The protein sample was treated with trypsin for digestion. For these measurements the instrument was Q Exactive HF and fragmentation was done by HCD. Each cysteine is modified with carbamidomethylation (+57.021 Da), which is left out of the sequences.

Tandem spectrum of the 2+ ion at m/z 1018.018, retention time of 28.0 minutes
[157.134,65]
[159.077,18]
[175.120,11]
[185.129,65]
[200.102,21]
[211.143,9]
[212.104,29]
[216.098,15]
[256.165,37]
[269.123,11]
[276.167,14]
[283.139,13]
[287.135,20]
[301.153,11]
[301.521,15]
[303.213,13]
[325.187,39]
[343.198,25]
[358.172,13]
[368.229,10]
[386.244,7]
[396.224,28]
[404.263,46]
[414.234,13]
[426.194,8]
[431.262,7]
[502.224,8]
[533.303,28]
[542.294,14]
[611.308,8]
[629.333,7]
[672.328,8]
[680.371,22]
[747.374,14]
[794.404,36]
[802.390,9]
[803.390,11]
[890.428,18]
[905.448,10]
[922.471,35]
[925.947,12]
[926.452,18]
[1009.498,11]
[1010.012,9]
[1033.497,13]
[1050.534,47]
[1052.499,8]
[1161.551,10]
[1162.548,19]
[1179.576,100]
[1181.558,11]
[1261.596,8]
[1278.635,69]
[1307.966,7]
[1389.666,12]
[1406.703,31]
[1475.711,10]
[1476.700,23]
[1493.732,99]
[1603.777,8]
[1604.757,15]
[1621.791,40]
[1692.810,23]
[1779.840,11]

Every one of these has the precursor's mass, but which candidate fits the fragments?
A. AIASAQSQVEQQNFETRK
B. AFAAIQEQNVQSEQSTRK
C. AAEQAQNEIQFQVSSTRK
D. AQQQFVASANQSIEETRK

The answer is A.

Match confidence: 99%
Ions assigned: a2+ 157.134, int. AS 159.077, b2+ 185.129, int. AQ 200.102, int. QS 216.098, b3+ 256.165, int. SAQ-H2O 269.123, int. SAQ 287.135, y2+ 303.213, b4-H2O+ 325.187, b4+ 343.198, int. ASAQ 358.172, y3-H2O+ 386.244, b5-H2O+ 396.224, y3+ 404.263, b5+ 414.234, y4+ 533.303, b6+ 542.294, b7-H2O+ 611.308, b7+ 629.333, y5+ 680.371, y12++ 747.374, y6+ 794.404, y13-H2O++ 802.390, y15++ 890.428, y7-NH3+ 905.448, y7+ 922.471, y16++ 925.947, y16++ iso1 926.452, parent-NH3++ 1009.498, y8-NH3+ 1033.497, y8+ 1050.534, y9-H2O+ 1161.551, y9-NH3+ 1162.548, y9+ 1179.576, y10-NH3+ 1261.596, y10+ 1278.635, y11-NH3+ 1389.666, y11+ 1406.703, y12-H2O+ 1475.711, y12-NH3+ 1476.700, y12+ 1493.732, y13-H2O+ 1603.777, y13-NH3+ 1604.757, y13+ 1621.791, y14+ 1692.810, y15+ 1779.840